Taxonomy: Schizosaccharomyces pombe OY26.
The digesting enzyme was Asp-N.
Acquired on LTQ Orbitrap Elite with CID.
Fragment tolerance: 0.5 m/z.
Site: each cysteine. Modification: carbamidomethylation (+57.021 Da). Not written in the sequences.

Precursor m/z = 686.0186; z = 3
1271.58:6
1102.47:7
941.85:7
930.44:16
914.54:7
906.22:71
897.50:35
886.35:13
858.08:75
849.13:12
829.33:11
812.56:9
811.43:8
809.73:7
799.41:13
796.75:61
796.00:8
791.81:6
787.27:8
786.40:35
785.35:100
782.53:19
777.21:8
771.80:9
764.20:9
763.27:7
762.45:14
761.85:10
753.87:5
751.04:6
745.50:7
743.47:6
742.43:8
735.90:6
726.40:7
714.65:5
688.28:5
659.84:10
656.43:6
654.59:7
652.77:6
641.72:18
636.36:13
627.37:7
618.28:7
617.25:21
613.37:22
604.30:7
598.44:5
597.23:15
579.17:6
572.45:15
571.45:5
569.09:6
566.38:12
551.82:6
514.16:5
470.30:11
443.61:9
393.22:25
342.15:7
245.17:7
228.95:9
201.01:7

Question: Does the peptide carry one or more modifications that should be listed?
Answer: The answer is no.

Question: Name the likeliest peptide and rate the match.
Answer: DLLPKSGSGVSETPAFSHAR
P(correct): 0.99

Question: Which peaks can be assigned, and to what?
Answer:
  201.01 a2
  228.95 b2
  342.15 b3
  393.22 y7++
  470.30 y4
  551.82 y10++
  572.45 y17+++
  617.25 y5
  618.28 y5 13C
  627.37 b13-H2O++
  636.36 b13++ or b6-H2O
  688.28 y6
  745.50 y15++
  785.35 y7
  786.40 y7 13C
  858.08 y17++
  886.35 y8
  906.22 b18++
  914.54 y18++
  1102.47 y10
  1271.58 b13

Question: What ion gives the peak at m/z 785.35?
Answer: It is y7 at m/z 785.35: the last 7 residues (PAFSHAR), charge 1+.

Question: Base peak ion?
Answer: It is y7 at m/z 785.35: the last 7 residues (PAFSHAR), charge 1+.